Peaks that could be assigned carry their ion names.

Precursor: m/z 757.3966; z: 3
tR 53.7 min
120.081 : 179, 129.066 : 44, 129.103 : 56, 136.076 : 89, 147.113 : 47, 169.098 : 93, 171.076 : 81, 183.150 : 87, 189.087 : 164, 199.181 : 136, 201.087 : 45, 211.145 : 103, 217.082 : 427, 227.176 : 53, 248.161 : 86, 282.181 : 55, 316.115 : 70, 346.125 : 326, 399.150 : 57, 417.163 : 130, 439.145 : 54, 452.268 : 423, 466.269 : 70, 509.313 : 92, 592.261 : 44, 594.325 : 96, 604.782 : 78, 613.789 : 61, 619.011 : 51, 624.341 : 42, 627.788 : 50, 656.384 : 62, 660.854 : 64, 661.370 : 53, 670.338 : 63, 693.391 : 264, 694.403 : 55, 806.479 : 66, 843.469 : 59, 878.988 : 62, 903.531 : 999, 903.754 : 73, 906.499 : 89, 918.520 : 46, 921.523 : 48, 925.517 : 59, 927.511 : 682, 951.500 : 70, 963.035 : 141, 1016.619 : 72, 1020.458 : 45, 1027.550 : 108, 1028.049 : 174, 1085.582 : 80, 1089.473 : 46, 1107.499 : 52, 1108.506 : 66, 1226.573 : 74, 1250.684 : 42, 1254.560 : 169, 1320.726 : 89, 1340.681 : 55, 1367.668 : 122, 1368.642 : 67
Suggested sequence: no confident match
Observed mass: 2269.168 Da

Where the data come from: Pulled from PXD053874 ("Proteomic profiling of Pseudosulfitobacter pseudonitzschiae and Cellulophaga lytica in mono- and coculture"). The study's record names Cellulophaga lytica and Pseudosulfitobacter pseudonitzschiae. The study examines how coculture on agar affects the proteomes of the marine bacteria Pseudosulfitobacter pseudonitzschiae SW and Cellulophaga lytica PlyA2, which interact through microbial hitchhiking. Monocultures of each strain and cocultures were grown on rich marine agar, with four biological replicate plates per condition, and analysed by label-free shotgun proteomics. Sample conditions: material: cells from agar colonies; medium: RMAR agar (1.2% agar). Digest: trypsin. Instrument used: Orbitrap Exploris 480. Fragmentation used: HCD.